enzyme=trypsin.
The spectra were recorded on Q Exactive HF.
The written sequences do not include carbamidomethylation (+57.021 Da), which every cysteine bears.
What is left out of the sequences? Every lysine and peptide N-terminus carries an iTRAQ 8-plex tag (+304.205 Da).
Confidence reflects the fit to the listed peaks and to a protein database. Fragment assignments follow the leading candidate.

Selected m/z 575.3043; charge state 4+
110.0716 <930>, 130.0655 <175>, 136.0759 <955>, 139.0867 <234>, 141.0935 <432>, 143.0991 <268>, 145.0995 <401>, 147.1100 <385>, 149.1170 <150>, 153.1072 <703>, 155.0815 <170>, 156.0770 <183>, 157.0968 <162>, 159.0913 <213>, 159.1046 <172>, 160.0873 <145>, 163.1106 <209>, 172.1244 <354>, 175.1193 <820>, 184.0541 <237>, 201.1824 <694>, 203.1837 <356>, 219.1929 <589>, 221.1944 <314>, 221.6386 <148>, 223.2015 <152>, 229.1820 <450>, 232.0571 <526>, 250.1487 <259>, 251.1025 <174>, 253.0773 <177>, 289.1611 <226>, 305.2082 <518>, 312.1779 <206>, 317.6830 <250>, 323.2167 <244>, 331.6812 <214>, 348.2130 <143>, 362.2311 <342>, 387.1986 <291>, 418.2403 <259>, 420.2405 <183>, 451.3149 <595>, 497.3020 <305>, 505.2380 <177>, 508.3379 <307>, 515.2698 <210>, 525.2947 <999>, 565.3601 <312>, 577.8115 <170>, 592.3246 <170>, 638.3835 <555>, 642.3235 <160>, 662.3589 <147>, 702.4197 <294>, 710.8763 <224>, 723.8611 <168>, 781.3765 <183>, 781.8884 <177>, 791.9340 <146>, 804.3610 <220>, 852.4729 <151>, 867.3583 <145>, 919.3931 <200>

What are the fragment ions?
y1 451.3149 | y2 508.3379 | y3 565.3601 | y4 702.4197 | y5++ 420.2405 | y8++ 577.8115 | y9++ 642.3235 | y10++ 723.8611 | y11++ 781.3765 | b1 362.2311 | b2 525.2947 | b3 638.3835 | b5 852.4729 | a2 497.3020 | immonium H 110.0716 | immonium Y 136.0759 | tag ion 305.2082

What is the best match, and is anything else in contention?
GYIVDYESDLHHGGK - 99%